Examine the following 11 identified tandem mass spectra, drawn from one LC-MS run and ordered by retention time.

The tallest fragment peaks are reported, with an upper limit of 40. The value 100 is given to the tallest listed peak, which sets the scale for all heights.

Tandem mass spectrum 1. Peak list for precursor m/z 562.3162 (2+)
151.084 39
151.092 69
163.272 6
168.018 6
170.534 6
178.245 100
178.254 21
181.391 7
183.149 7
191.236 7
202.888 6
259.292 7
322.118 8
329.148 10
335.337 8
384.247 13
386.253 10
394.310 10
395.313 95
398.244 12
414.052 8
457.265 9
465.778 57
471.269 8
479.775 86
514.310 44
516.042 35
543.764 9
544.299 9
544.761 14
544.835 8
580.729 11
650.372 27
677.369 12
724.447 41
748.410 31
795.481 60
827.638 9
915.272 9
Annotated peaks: 329.148 y2; 386.253 b3; 514.310 b4; 724.447 b6; 795.481 b7; 398.244 b7^2+; 479.775 b8^2+; 471.269 b8-NH3^2+
Suggested sequence: RTKQPIAYF (prob. 99%)
Calculated monoisotopic mass: 1122.6186 Da; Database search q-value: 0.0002; Protein's organism: Homo sapiens

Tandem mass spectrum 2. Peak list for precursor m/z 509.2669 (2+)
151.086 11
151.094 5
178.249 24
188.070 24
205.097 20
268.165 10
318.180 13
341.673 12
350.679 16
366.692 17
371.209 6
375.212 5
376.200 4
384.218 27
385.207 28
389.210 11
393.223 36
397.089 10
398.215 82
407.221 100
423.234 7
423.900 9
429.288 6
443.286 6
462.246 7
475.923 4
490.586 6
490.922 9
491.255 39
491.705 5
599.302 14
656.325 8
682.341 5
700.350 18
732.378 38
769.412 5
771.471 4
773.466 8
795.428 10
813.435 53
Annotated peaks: 205.097 y1; 318.180 y2; 462.246 b4; 599.302 b5; 700.350 b6; 350.679 b6^2+; 813.435 b7; 407.221 b7^2+; 682.341 b6-H2O; 341.673 b6-H2O^2+; 795.428 b7-H2O; 398.215 b7-H2O^2+
Suggested sequence: GTFRHTLW (prob. 99%)
Calculated monoisotopic mass: 1016.5192 Da; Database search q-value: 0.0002; Protein's organism: Homo sapiens

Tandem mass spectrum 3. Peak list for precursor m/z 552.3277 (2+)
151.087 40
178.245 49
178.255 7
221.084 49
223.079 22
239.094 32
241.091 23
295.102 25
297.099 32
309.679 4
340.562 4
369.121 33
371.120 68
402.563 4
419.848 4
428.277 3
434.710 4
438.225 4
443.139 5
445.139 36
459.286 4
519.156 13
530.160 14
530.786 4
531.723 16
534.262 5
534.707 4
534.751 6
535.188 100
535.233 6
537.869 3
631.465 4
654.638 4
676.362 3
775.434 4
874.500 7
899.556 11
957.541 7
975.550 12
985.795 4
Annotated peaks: 676.362 y5; 775.434 y6; 874.500 y7; 975.550 y8; 899.556 b8; 957.541 y8-H2O
Suggested sequence: KTVVKELTW (prob. 90%)
Calculated monoisotopic mass: 1102.6386 Da; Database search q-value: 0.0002; Protein's organism: Homo sapiens

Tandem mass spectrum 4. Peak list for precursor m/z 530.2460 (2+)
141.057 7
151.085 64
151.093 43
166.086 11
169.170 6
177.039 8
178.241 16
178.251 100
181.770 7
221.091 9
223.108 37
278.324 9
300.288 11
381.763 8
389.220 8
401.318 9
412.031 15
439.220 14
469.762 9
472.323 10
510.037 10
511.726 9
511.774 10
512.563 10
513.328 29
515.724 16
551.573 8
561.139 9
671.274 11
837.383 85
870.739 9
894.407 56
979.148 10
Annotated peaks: 166.086 y1; 223.108 y2; 671.274 y6; 389.220 b3; 837.383 b7; 894.407 b8
Suggested sequence: KLM[Oxidation]ETSMGF (prob. 90%)
Calculated monoisotopic mass: 1058.4777 Da; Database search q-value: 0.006; Protein's organism: Homo sapiens

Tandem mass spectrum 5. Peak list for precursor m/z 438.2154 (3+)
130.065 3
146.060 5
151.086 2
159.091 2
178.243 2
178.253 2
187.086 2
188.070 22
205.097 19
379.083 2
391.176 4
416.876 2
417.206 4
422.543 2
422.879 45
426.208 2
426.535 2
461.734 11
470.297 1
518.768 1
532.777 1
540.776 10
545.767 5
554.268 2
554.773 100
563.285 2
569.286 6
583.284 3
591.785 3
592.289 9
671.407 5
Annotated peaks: 205.097 y1; 391.176 y2; 470.297 b4; 461.734 b8^2+; 554.773 b9^2+; 187.086 y1-H2O; 545.767 b9-H2O^2+; 159.091 immonium W
Suggested sequence: KVLEEHGEWW (prob. 90%)
Calculated monoisotopic mass: 1311.6248 Da; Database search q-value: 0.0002; Protein's organism: Homo sapiens

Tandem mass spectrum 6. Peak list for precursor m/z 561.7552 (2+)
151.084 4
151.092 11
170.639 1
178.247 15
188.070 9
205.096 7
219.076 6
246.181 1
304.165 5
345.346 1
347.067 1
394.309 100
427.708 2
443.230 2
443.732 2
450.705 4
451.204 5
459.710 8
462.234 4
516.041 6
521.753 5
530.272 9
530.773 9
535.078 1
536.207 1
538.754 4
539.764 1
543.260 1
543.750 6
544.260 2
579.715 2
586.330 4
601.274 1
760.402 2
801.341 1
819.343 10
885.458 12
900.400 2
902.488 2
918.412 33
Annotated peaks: 205.096 y1; 304.165 y2; 451.204 y3; 601.274 b6; 819.343 b8; 918.412 b9; 459.710 b9^2+; 801.341 b8-H2O; 900.400 b9-H2O; 450.705 b9-H2O^2+
Suggested sequence: GTGHFTAM[Oxidation]VW (prob. 90%)
Calculated monoisotopic mass: 1121.4964 Da; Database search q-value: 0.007; Protein's organism: Homo sapiens

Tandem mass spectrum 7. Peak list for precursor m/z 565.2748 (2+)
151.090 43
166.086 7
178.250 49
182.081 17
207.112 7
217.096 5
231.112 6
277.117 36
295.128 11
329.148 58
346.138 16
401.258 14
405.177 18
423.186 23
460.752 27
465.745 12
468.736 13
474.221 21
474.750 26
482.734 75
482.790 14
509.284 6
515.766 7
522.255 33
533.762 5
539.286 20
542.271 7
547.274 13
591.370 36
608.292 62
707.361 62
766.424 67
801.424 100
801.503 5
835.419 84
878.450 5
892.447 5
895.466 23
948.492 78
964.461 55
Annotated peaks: 166.086 y1; 295.128 y2; 423.186 y3; 522.255 y4; 608.292 b5; 707.361 b6; 835.419 b7; 964.461 b8; 482.734 b8^2+; 277.117 y2-H2O; 405.177 y3-H2O; 474.221 b8-NH3^2+
Suggested sequence: NHIGWVQEF (prob. 99%)
Calculated monoisotopic mass: 1128.5352 Da; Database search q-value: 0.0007; Protein's organism: Homo sapiens
Further peaks fit a co-eluting peptide: FSEPRAIFY, charge 2, m/z 565.29; its peaks: 182.081 y1; 329.148 y2; 766.424 y6; 801.424 b7; 895.466 y7; 948.492 b8

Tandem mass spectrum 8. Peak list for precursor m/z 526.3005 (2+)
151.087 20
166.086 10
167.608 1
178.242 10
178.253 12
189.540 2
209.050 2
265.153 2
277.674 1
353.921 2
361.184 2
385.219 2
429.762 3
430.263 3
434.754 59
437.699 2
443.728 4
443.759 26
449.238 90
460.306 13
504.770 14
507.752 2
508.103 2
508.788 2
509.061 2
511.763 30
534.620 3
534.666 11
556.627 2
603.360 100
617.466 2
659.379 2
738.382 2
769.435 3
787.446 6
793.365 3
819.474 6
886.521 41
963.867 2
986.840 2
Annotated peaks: 166.086 y1; 265.153 y2; 449.238 y4; 603.360 b5; 787.446 b7; 443.759 b8^2+; 769.435 b7-H2O; 385.219 b7-H2O^2+; 434.754 b8-H2O^2+
Suggested sequence: RLFSVPSVF (prob. 90%)
Calculated monoisotopic mass: 1050.5862 Da; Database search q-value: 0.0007; Protein's organism: Homo sapiens

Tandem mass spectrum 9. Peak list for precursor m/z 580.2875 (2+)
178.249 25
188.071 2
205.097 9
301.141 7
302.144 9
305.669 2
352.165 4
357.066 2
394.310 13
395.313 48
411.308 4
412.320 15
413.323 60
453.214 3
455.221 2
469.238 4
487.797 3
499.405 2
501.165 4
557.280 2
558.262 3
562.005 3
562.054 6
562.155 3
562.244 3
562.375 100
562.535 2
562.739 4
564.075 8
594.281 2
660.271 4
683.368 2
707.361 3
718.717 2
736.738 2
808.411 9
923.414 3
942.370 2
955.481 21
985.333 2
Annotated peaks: 205.097 y1; 352.165 y2; 453.214 y3; 594.281 b5; 707.361 b6; 808.411 b7; 955.481 b8; 469.238 b8-H2O^2+
Suggested sequence: HAWAQLTFW (prob. 90%)
Calculated monoisotopic mass: 1158.5611 Da; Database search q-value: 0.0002; Protein's organism: Homo sapiens

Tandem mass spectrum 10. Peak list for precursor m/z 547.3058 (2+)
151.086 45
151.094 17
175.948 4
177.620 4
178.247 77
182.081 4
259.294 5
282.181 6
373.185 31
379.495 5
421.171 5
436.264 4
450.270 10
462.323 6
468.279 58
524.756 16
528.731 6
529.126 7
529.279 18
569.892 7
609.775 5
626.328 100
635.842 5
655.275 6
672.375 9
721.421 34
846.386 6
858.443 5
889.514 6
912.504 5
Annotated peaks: 373.185 y3; 529.279 y5; 626.328 y6; 468.279 b5; 721.421 b8; 889.514 b10; 282.181 b3-H2O; 450.270 b5-H2O
Suggested sequence: VSLPAPGVPAW (prob. 90%)
Calculated monoisotopic mass: 1092.5968 Da; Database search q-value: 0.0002; Protein's organism: Homo sapiens

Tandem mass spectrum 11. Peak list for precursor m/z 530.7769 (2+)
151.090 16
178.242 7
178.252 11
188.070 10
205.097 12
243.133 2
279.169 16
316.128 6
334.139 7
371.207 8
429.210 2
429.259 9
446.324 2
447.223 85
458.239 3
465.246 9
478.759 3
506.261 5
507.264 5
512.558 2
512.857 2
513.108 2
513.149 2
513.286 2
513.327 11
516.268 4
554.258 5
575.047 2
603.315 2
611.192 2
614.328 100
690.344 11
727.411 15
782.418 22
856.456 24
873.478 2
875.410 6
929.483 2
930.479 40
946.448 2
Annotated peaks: 205.097 y1; 334.139 y2; 447.223 y3; 603.315 y5; 690.344 y6; 371.207 b3; 458.239 b4; 614.328 b6; 727.411 b7; 856.456 b8; 316.128 y2-H2O; 429.210 y3-H2O; 243.133 int(LE)
Suggested sequence: LAWSGVLEW (prob. 99%)
Calculated monoisotopic mass: 1059.5389 Da; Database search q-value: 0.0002

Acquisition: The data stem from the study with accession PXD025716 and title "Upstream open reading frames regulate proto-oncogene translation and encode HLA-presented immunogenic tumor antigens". Sample source (organism): Homo sapiens. Protease treatment was omitted before the peptides were measured. Fragmentation: CID.